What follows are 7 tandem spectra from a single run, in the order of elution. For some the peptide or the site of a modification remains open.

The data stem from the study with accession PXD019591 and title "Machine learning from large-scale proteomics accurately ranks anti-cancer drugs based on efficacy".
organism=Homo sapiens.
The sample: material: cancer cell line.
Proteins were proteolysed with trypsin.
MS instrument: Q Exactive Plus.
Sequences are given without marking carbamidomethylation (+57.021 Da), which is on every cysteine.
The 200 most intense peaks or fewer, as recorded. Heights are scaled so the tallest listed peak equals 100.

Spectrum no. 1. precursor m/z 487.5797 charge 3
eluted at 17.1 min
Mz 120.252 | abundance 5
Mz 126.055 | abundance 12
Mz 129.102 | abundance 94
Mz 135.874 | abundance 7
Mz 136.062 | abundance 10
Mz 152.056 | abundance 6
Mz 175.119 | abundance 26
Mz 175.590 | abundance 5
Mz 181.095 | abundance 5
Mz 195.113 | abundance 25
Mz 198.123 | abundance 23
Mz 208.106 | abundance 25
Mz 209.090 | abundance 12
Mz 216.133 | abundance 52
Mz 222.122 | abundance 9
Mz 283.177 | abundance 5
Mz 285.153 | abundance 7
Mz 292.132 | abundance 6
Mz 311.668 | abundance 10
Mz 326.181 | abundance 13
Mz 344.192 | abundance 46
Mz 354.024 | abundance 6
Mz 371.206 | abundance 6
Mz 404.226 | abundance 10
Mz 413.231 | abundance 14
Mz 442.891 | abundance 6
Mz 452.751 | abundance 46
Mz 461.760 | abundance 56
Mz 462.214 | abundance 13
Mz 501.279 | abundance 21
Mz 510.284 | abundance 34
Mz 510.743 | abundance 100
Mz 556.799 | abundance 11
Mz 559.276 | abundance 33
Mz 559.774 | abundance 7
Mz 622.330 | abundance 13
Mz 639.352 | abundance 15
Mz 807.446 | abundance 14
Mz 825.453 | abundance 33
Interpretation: SKQPPPASS(ph)PTKR (0.55) or SKQPPPAS(ph)SPTKR (0.30) or SKQPPPASSPT(ph)KR (0.05)
Localization is not certain.
Protein: Beta/gamma crystallin domain-containing protein 1 (CRYBG1, Q9Y4K1)
Observed mass: 1459.717 Da
Fragment ions under the best match:
175.119 → y1
195.113 → internal PP
198.123 → b2-H2O
216.133 → b2
326.181 → b3-H2O
344.192 → b3
413.231 → y8-H3PO4²⁺
461.760 → y9-H3PO4²⁺
462.214 → y8²⁺
510.284 → y10-H3PO4²⁺
510.743 → y9²⁺
559.276 → y10²⁺
559.774 → y10²⁺ 13C
825.453 → y8-H3PO4

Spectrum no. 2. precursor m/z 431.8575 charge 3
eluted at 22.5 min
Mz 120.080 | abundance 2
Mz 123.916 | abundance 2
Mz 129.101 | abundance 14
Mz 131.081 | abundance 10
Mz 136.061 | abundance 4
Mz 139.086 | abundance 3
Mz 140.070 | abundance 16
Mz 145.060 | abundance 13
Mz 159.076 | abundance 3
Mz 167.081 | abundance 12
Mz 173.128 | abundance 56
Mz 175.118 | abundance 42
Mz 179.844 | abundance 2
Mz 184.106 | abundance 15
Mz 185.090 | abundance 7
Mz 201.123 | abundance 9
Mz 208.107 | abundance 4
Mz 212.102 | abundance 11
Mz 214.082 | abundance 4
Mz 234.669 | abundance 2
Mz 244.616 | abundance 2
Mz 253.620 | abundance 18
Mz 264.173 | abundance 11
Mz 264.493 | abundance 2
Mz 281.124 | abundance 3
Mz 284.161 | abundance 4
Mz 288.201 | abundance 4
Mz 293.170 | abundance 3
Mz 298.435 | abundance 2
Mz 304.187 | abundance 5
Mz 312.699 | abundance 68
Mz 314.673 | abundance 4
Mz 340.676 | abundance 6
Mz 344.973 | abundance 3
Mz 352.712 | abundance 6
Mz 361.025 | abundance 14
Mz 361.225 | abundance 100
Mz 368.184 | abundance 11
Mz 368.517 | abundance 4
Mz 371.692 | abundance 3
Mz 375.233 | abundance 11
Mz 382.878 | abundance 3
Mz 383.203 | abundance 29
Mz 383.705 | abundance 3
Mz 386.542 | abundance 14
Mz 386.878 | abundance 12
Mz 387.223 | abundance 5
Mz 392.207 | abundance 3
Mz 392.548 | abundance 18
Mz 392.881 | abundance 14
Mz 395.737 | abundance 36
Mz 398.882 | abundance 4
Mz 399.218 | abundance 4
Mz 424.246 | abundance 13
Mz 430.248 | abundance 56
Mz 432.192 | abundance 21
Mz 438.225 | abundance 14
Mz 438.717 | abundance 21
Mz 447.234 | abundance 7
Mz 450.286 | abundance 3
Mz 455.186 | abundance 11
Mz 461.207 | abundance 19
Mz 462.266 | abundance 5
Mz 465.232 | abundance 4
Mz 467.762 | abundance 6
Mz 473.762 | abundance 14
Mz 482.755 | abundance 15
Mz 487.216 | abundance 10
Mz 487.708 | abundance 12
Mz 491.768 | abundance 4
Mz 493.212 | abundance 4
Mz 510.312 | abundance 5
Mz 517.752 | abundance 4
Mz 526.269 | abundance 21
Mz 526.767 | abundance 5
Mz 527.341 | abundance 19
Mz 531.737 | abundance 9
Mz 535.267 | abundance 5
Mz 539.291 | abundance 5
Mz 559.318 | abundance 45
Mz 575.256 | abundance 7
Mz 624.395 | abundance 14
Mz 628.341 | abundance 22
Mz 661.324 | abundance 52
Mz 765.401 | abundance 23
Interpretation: GSSAQHS(ph)PSSLR (0.99)
Calculated monoisotopic mass: 1292.5510 Da
Protein: Endonuclease/exonuclease/phosphatase family domain-containing protein 1 (EEPD1, Q7L9B9)
Observed mass: 1292.551 Da
Fragment ions:
145.060 → b2
175.118 → y1
214.082 → b3-H2O
288.201 → y2
314.673 → y6-H3PO4²⁺
375.233 → y3
383.203 → y7-H3PO4²⁺
383.705 → y7-H3PO4²⁺ 13C
447.234 → y8-H3PO4²⁺
462.266 → y4
482.755 → y9-H3PO4²⁺
487.216 → y8-H2O²⁺
487.708 → y8-NH3²⁺
526.269 → y10-H3PO4²⁺
526.767 → y10-H3PO4²⁺ 13C
531.737 → y9²⁺
559.318 → y5
575.256 → y10²⁺
628.341 → y6-H3PO4
765.401 → y7-H3PO4

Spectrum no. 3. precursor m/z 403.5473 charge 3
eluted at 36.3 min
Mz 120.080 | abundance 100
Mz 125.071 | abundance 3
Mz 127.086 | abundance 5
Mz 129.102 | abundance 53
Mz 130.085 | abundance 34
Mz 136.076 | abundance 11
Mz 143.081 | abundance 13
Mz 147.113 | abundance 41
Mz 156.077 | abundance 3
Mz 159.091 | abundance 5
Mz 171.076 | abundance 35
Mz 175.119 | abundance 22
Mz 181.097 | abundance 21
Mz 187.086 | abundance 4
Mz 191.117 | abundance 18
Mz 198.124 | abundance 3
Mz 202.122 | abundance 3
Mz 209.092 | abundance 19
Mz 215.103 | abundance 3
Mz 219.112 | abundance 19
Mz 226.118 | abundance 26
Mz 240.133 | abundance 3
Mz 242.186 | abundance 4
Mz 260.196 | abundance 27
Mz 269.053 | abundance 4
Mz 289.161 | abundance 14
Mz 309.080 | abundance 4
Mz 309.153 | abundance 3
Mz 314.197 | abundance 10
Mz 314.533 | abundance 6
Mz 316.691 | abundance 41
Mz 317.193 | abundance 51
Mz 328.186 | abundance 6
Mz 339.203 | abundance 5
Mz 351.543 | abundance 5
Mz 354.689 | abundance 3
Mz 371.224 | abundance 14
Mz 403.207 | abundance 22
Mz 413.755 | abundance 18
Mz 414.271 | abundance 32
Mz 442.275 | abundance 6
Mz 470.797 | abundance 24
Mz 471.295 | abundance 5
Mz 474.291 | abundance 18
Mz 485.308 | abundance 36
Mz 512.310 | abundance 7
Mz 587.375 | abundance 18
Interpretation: ST(ph)PQKLDVIK (0.85) or S(ph)TPQKLDVIK (0.10)
Localization is not certain.
Calculated monoisotopic mass: 1207.6214 Da
Protein: Serine/threonine-protein kinase Nek9 (NEK9, Q8TD19)
Observed mass: 1207.620 Da
Fragment ions under the best match:
129.102 → y1-H2O
130.085 → y1-NH3
147.113 → y1
171.076 → b2-H3PO4
242.186 → y2-H2O
260.196 → y2
269.053 → b2
314.197 → y8³⁺
314.533 → y8³⁺ 13C
328.186 → internal LDV
413.755 → y7-NH3²⁺
470.797 → y8²⁺
471.295 → y8²⁺ 13C
474.291 → y4
512.310 → y9-H3PO4²⁺
587.375 → y5

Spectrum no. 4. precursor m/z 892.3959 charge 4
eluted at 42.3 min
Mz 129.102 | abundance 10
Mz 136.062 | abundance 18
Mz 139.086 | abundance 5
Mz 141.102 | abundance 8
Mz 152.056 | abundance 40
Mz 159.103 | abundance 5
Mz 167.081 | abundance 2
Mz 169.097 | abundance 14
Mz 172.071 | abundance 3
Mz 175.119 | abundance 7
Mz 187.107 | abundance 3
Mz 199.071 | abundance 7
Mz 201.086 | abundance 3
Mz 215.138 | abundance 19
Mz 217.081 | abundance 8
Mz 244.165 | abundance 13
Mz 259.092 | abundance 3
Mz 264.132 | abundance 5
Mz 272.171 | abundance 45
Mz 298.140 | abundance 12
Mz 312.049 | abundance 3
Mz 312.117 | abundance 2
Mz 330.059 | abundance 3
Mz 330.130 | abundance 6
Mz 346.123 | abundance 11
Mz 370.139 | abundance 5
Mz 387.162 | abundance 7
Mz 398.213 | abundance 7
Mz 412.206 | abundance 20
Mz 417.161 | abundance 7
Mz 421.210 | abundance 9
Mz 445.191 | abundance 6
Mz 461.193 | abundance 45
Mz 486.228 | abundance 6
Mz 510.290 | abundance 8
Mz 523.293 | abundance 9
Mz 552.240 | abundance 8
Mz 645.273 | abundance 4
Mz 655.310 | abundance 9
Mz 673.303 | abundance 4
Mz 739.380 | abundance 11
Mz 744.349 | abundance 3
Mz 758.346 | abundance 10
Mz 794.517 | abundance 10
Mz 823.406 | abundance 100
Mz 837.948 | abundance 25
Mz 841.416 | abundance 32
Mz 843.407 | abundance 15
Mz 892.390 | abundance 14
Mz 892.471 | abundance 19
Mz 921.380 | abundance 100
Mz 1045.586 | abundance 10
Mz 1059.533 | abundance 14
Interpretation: VSEEAESQQQWDTSKGEQVSQNGLPAEQGS(ph)PR (0.90)
Calculated monoisotopic mass: 3565.5594 Da
Protein: Spectrin beta chain, non-erythrocytic 1 (SPTBN1, Q01082)
Observed mass: 3565.554 Da
Fragment ions:
169.097 → b2-H2O
172.071 → internal NG
175.119 → y1
187.107 → b2
199.071 → internal SE-H2O
201.086 → internal EA
217.081 → internal SE
259.092 → internal EE
272.171 → y2
298.140 → b3-H2O
312.117 → internal EEA-H2O
330.130 → internal EEA
346.123 → internal SEE
387.162 → internal SQNG
398.213 → y4-H3PO4
412.206 → y8-H3PO4²⁺
417.161 → internal SEEA
445.191 → b4
461.193 → y8²⁺
645.273 → b6
655.310 → y6-H3PO4
823.406 → y8-H3PO4
892.390 → precursor⁴⁺
921.380 → y8

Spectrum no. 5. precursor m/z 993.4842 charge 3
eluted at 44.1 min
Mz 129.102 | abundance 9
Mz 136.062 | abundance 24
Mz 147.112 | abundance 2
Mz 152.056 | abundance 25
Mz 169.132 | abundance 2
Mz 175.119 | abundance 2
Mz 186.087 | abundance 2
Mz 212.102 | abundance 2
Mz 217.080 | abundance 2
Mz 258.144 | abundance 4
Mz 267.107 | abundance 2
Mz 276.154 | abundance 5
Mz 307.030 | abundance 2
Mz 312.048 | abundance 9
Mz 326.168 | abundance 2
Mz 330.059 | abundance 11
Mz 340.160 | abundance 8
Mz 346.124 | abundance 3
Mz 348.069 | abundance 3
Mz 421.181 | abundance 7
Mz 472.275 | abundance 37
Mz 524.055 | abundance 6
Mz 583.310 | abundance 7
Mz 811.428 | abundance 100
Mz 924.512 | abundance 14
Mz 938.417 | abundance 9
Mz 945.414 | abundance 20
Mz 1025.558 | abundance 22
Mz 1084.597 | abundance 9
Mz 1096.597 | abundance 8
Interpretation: LKGQVSQETLSEEAS(ph)SQATLPNQPVEK (0.35) or LKGQVSQETLSEEASS(ph)QATLPNQPVEK (0.30) or LKGQVSQETLS(ph)EEASSQATLPNQPVEK (0.20)
Localization is not certain.
Protein: Fanconi anemia group I protein (FANCI, Q9NVI1)
Observed mass: 2977.431 Da
Fragment ions under the best match:
129.102 → y1-H2O
147.112 → y1
186.087 → internal GQ
212.102 → internal PN
217.080 → internal SE
258.144 → y2-H2O
276.154 → y2
326.168 → internal PVE
340.160 → internal PNQ
346.124 → internal SEE
472.275 → y4
583.310 → y5-NH3
811.428 → y7
924.512 → y8
1025.558 → y9
1084.597 → b10
1096.597 → y10

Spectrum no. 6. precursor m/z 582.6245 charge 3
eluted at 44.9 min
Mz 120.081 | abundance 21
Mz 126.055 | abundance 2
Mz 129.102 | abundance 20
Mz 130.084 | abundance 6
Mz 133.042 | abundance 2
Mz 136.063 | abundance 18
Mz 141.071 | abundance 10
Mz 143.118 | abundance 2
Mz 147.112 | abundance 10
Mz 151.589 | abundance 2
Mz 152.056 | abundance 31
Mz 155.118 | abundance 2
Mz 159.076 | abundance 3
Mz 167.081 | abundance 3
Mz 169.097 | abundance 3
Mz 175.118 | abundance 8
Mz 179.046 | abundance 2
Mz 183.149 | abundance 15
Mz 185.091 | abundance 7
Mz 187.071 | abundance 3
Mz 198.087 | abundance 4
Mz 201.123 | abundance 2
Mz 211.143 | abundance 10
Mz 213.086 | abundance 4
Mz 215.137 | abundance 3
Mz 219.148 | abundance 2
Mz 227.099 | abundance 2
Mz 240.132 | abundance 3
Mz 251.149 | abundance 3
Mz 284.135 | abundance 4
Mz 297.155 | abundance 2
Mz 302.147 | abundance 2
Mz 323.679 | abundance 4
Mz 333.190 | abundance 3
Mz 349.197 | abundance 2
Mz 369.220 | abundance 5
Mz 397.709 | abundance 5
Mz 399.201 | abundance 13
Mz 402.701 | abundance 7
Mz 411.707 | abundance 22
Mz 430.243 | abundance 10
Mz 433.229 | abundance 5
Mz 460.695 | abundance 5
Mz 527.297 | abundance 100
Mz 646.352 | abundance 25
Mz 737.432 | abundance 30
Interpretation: SSTKPAAGGT(ph)APLPPWK (0.55) or SS(ph)TKPAAGGTAPLPPWK (0.15) or S(ph)STKPAAGGTAPLPPWK (0.10) or SST(ph)KPAAGGTAPLPPWK (0.10)
Localization is not certain.
Protein: Zyxin (ZYX, Q15942)
Observed mass: 1744.852 Da
Fragment ions under the best match:
129.102 → y1-H2O
130.084 → y1-NH3
147.112 → y1
240.132 → internal PAA
297.155 → internal PAAG
333.190 → y2
369.220 → y6²⁺
430.243 → y3
460.695 → b10-H2O²⁺
527.297 → y4
737.432 → y6

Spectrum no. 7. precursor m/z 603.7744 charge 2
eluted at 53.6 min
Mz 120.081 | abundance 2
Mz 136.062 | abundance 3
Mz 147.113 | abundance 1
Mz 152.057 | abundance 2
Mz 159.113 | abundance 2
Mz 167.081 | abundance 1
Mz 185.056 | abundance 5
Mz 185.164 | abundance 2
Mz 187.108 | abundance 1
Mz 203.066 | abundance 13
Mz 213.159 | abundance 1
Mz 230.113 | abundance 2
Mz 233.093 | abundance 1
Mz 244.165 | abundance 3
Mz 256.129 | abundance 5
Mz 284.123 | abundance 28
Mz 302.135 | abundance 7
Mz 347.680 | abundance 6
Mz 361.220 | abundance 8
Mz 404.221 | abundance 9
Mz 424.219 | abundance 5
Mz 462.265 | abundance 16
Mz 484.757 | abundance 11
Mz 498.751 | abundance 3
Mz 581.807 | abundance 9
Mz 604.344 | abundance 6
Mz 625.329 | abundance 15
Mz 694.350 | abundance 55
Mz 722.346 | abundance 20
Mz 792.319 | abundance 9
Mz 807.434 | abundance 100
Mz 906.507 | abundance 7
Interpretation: DSVLS(ph)YTSVR (0.99)
Calculated monoisotopic mass: 1205.5329 Da
Protein: Phosphatidylinositol 3,4,5-trisphosphate-dependent Rac exchanger 1 protein (PREX1, Q8TCU6)
Observed mass: 1205.534 Da
Fragment ions:
159.113 → internal SV-CO
185.056 → b2-H2O
185.164 → internal VL-CO
187.108 → internal SV
203.066 → b2
213.159 → internal VL
284.123 → b3-H2O
302.135 → b3
347.680 → y6-H3PO4²⁺
361.220 → y3
404.221 → y7-H3PO4²⁺
462.265 → y4
625.329 → y5
694.350 → y6-H3PO4
792.319 → y6
807.434 → y7-H3PO4
906.507 → y8-H3PO4